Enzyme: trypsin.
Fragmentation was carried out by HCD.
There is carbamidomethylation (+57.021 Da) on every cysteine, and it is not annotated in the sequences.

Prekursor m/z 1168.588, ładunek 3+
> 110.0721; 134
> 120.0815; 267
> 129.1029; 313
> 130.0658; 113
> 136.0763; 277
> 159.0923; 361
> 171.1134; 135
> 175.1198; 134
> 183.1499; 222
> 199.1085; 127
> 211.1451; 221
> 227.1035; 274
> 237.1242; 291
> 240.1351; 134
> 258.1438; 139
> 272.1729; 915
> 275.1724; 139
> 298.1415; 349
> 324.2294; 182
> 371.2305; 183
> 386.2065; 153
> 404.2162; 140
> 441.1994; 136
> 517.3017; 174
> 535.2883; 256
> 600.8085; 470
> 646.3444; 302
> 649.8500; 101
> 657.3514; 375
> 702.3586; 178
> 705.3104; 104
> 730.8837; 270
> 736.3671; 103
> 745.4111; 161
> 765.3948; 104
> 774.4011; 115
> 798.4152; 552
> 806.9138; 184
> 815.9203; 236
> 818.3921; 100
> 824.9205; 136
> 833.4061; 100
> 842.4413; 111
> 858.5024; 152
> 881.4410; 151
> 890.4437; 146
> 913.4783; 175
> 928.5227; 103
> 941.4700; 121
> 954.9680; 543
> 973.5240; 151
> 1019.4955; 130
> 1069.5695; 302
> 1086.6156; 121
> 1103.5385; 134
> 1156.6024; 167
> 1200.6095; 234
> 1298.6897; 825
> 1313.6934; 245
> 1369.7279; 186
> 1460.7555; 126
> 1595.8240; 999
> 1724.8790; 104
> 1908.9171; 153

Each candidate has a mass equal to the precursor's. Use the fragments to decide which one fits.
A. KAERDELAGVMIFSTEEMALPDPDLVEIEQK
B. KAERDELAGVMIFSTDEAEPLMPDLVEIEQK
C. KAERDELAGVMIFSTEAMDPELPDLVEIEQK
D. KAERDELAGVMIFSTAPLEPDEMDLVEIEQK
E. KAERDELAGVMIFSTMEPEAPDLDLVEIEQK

Answer: E
Count of matched b and y ions: 20 for A, 19 for B, 19 for C, 19 for D and 30 for E.

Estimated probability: 99%
Ions assigned: y(2) (275.1724), y(3) (404.2162), y(4) (517.3017), y(5) (646.3444), y(6) (745.4111), y(7) (858.5024), y(8) (973.5240), y(9) (1086.6156), y(11) (1298.6897), y(11)++ (649.8500), y(12) (1369.7279), y(14) (1595.8240), y(14)++ (798.4152), y(15) (1724.8790), b(7) (842.4413), b(8) (913.4783), b(10) (1069.5695), b(10)++ (535.2883), b(11) (1200.6095), b(11)++ (600.8085), b(12) (1313.6934), b(12)++ (657.3514), b(13) (1460.7555), b(13)++ (730.8837), b(14)++ (774.4011), b(15)++ (824.9205), b(16)++ (890.4437), b(17) (1908.9171), b(17)++ (954.9680), b(20)++ (1103.5385), y(1)-H2O (129.1029), y(2)-NH3 (258.1438), y(3)-H2O (386.2065), b(14)-H2O++ (765.3948), b(15)-H2O++ (815.9203), b(16)-H2O++ (881.4410), int(EP-CO) (199.1085), int(EP) (227.1035), int(PEA) (298.1415), int(PDLD) (441.1994), Imm-F (120.0815)